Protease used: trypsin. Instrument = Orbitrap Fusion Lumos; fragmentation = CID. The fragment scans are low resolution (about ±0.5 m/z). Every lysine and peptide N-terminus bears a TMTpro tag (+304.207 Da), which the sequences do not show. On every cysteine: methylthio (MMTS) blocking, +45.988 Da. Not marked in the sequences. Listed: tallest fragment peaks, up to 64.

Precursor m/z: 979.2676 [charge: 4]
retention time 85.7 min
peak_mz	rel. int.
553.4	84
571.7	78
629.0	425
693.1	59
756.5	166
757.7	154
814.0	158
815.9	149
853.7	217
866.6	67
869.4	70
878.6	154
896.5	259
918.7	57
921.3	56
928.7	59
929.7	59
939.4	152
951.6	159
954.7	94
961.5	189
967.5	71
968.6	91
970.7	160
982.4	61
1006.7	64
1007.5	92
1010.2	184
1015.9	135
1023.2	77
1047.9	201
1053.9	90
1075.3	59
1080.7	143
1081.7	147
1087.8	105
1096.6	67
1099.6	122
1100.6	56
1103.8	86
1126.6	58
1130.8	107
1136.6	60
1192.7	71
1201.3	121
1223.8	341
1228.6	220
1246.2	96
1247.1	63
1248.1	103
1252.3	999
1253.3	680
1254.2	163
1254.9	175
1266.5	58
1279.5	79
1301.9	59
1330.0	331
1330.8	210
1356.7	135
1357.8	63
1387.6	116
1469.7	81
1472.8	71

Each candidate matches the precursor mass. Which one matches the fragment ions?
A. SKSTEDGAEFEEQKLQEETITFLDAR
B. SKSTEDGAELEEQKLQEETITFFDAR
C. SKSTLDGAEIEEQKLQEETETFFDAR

Result: B, SKSTEDGAELEEQKLQEETITFFDAR. Count the b and y ions that match: 10 for A, 31 for B and 9 for C.

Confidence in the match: 99%
Peak annotations: 629.0 b6++ | 1330.0 y20++ | 896.5 b16+++ | 1228.6 y10+ | 853.7 b15+++ | 756.5 y6+ | 970.7 y8+ | 951.6 y13++ | 814.0 b10++ | 878.6 b11++ | 939.4 b17+++ | 1015.9 y14++ | 1356.7 y11+ | 1099.6 y9+ | 1201.3 y17++ | 1387.6 y21++ | 968.6 y22+++ | 1053.9 b20+++ | 1469.7 y12+ | 571.7 b5++ | 1472.8 b18++ | 869.4 y7+ | 1357.8 y11+ iso1 | 693.1 b8++ | 1100.6 y9+ iso1